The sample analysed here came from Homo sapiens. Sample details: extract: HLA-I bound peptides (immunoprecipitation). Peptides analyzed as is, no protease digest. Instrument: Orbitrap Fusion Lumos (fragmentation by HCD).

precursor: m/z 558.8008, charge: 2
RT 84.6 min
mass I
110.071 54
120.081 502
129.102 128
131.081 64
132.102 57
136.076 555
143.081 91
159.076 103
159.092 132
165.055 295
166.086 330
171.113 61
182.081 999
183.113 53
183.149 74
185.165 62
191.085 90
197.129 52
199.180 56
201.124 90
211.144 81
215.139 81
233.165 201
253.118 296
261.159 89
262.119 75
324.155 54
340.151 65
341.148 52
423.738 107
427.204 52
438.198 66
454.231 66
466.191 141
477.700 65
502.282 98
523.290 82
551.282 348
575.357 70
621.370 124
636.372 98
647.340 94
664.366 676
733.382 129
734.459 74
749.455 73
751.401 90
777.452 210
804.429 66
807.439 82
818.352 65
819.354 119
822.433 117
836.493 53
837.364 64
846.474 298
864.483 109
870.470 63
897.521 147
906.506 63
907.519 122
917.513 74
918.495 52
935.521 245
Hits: {"LPPENILSAY": 0.99}
Mods: none
Chemical formula: C52H81N11O16
Calculated monoisotopic mass: 1115.5863 Da
Intensity explained: 56%
Bond coverage: 6 of 9
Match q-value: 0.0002
Source protein: Serum amyloid P-component (APCS, P02743)
Neutral mass: 1115.587 Da
Marked peaks: 182.081 y1, 253.118 y2, 340.151 y3, 211.144 b2, 551.282 b5, 664.366 b6, 777.452 b7, 864.483 b8, 935.521 b9, 647.340 b6-NH3, 846.474 b8-H2O, 917.513 b9-H2O, 918.495 b9-NH3, 183.149 a2, 523.290 a5, 636.372 a6, 749.455 a7, 836.493 a8, 907.519 a9, 131.081 int(SA-CO), 159.076 int(SA), 183.113 int(LS-H2O), 201.124 int(LS), 324.155 int(PPE), 341.148 int(PEN), 438.198 int(PPEN), 454.231 int(PENI), 136.076 imm. Y